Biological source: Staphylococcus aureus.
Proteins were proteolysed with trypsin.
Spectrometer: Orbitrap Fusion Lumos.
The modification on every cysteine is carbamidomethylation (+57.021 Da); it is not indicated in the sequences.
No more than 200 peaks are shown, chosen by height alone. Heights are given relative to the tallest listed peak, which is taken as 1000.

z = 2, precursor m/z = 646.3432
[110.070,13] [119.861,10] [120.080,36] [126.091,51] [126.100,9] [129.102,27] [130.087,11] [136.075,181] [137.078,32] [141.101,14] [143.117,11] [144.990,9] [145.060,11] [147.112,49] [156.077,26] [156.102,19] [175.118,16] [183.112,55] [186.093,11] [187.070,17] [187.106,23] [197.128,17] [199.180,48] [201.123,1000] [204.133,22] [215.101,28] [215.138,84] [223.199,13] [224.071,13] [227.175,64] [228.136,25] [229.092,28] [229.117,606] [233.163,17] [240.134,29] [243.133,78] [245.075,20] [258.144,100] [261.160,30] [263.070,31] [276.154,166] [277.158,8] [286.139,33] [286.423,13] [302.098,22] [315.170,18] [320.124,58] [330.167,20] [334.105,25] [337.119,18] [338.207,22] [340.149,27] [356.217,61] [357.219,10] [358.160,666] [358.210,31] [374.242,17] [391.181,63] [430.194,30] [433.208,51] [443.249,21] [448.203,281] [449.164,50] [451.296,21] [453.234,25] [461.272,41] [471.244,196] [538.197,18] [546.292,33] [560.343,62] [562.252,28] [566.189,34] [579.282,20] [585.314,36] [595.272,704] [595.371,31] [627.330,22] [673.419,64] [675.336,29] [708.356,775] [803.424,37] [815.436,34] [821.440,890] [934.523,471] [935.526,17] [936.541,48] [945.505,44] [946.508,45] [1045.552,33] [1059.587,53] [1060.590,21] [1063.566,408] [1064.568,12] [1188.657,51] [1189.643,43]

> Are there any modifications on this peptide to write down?
No modifications to list.

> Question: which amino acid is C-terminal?
Lysine [K].

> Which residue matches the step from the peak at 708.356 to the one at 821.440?
The gap comes to 113.084. The residue that fits is leucine or isoleucine (L/I), residue mass 113.084.

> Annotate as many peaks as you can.
mz,ion
147.112,y1
276.154,y2
391.181,y3
448.203,y4
595.272,y5
708.356,y6
821.440,y7
934.523,y8
1063.566,y9
229.117,b2
358.160,b3
471.244,b4
129.102,y1-H2O
130.087,y1-NH3
258.144,y2-H2O
430.194,y4-H2O
803.424,y7-H2O
1045.552,y9-H2O
340.149,b3-H2O
453.234,b4-H2O
201.123,a2
330.167,a3
443.249,a4
199.180,II-CO internal
215.138,LE-CO internal
227.175,II internal
233.163,LF-CO internal
243.133,LE internal
245.075,DE internal
261.160,LF internal
302.098,GDE internal
320.124,FGD internal
338.207,LEI-H2O internal
356.217,LEI internal
374.242,ILF internal
433.208,LFGD internal
449.164,FGDE internal
120.080,imm. F
277.158,y2 13C
357.219,LEI internal 13C
935.526,y8 13C
1064.568,y9 13C

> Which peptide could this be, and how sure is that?
DLEIILFGDEK
Conf.: 99%
Close rivals: none

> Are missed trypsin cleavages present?
No site was missed.